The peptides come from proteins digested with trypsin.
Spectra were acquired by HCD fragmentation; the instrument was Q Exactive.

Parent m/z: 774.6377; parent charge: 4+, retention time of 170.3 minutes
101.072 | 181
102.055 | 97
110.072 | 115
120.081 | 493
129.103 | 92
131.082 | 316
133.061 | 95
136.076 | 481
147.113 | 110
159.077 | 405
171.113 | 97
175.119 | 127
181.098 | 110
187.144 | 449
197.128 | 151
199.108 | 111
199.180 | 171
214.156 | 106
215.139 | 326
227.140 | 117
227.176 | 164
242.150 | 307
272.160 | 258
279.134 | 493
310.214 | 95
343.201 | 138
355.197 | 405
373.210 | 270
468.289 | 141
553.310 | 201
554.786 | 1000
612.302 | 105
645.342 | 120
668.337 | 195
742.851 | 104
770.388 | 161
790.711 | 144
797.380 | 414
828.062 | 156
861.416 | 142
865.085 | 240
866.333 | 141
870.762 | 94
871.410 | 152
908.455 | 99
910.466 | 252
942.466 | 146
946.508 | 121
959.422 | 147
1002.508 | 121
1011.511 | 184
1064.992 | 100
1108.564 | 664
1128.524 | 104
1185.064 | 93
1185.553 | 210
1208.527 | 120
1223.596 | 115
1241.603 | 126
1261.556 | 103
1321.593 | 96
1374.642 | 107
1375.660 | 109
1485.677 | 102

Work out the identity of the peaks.
y1 +K: 147.113
y4 +SYR: 553.310
y5 +D: 668.337
y6 +E: 797.380
y7 +I: 910.466
y8 +T: 1011.511
y9 +P: 1108.564
y9^2: 554.786
y10 +D: 1223.596
y10^2: 612.302
y18^2: 1128.524
y19^2 +I: 1185.064
y20^2 +L: 1241.603
y20^3: 828.062
y21^3 +Q: 870.762
y22^3 +I: 908.455
b2 +SA: 159.077
b3 +L: 272.160
b4 +T: 373.210
y1-18: 129.103
b4-18: 355.197
b5-18: 468.289
a2: 131.082
precursor-17^4: 770.388
int PT-28: 171.113
int PT-18: 181.098
int LT-28: 187.144
int LT-18: 197.128
int PT: 199.108
int LI-28: 199.180
int IQ-28: 214.156
int LT: 215.139
int LI: 227.176
int IQ: 242.150
int TIQ: 343.201
imm Q: 101.072
imm E: 102.055
imm H: 110.072
imm F: 120.081
imm Y: 136.076

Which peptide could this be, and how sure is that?
SALTIQLIQNHFVDEYDPTIEDSYRK
Confidence: 99%
Runners-up: none

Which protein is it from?
Ras-like protein 1 (Ras85D, P08646, Drosophila melanogaster), residues 17 to 42 (shared; other genes: 27).

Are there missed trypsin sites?
1 skipped, after R25.

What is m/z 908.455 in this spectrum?
The peak at m/z 908.455 belongs to y22^3, i.e. the last 22 residues (IQLIQNHFVDEYDPTIEDSYRK), charge 3+.

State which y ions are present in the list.
y1, y4, y5, y6, y7, y8, y9, y10, y18, y19, y20, y21 and y22.